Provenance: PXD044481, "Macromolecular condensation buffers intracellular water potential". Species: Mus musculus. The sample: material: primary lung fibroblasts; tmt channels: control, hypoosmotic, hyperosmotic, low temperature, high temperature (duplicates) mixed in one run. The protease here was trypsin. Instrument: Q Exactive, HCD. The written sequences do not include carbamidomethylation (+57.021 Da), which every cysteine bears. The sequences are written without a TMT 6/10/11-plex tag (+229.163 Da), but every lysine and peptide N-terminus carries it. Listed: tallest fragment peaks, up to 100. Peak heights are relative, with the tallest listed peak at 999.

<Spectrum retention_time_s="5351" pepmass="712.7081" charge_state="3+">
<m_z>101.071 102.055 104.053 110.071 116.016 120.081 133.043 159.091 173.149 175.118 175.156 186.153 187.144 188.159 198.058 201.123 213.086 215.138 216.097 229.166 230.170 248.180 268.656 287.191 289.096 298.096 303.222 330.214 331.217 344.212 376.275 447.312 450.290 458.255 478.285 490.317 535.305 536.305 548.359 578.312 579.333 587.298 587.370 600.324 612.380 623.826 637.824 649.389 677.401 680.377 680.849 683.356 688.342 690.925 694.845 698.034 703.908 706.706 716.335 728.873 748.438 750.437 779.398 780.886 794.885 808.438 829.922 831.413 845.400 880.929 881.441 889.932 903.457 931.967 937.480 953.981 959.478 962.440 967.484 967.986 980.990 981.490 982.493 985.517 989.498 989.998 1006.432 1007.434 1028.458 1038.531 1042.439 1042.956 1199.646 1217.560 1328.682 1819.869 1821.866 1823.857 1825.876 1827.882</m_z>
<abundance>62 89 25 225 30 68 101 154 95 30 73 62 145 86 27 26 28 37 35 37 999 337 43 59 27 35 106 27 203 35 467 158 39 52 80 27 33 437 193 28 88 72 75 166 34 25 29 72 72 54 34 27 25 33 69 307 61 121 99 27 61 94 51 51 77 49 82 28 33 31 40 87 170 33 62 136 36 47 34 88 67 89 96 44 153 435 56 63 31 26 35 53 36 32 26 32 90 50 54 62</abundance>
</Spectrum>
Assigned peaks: none made
Match: unknown
Observed mass: 2135.102 Da